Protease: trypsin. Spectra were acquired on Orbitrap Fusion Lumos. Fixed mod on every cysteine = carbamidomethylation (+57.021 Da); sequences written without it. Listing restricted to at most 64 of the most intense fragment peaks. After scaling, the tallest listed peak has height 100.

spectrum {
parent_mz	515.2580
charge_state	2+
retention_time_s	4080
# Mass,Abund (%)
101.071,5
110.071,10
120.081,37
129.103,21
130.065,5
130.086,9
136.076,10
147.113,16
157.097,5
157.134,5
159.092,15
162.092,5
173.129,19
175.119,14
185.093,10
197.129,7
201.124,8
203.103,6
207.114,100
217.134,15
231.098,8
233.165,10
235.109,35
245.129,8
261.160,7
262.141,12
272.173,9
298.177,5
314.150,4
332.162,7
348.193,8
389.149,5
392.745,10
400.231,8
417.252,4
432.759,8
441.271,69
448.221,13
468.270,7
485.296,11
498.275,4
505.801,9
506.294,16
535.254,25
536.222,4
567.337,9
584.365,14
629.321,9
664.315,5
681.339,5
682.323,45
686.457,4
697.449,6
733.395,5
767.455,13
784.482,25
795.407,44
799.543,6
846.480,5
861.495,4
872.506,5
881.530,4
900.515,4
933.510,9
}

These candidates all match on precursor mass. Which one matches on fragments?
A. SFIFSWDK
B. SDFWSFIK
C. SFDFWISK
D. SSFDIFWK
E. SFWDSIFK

A, that is, SFIFSWDK.

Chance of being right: 99%
What each peak is: 147.113 y1 | 262.141 y2 | 448.221 y3 | 535.254 y4 | 682.323 y5 | 795.407 y6 | 235.109 b2 | 348.193 b3 | 129.103 y1-H2O | 130.086 y1-NH3 | 664.315 y5-H2O | 207.114 a2 | 233.165 internal FI-CO | 261.160 internal FI | 389.149 internal SWD | 120.081 immonium F | 159.092 immonium W